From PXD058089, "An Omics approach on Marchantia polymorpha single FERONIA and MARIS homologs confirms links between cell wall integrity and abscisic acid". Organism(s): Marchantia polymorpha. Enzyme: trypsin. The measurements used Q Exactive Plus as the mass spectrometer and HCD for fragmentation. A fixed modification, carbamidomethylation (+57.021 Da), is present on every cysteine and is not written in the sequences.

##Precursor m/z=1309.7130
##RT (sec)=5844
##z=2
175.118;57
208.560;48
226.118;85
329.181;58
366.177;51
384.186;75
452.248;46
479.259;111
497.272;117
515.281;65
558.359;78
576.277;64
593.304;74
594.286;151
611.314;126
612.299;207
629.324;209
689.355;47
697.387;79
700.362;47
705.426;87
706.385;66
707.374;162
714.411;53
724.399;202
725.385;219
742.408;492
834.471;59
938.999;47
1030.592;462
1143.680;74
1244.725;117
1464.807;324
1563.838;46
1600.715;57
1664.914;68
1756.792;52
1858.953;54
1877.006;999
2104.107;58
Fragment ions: y6 = 558.359; y7 +F = 705.426; y8 +E = 834.471; y10 +PV = 1030.592; y11 +L = 1143.680; y12 +T = 1244.725; y14 +GY = 1464.807; y16 +TV = 1664.914; y18 +PD = 1877.006; y18++ = 938.999; y20 +NI = 2104.107; b6 = 515.281; b7 +N = 629.324; b8 +I = 742.408; b5-H2O = 384.186; b6-H2O = 497.272; b7-H2O = 611.314; b7-NH3 = 612.299; b8-H2O = 724.399; b8-NH3 = 725.385; a8 = 714.411; int(TLN) = 329.181
Top hit: AGATTLNIPDTVGYTLPVEFGGLIAK
Confidence in the match: probable
Not ruled out: none close
Monoisotopic mass: 2617.4003 Da
Precursor error: +4.2 ppm
Matched intensity: 76%
Bonds covered: 11 of 25
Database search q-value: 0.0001
Taxon: Marchantia polymorpha
Precursor neutral mass: 2617.411 Da
Order not shown by the fragments: A1-L6, P9-D10, T11-V12, G13-Y14, P17-V18, G21-K26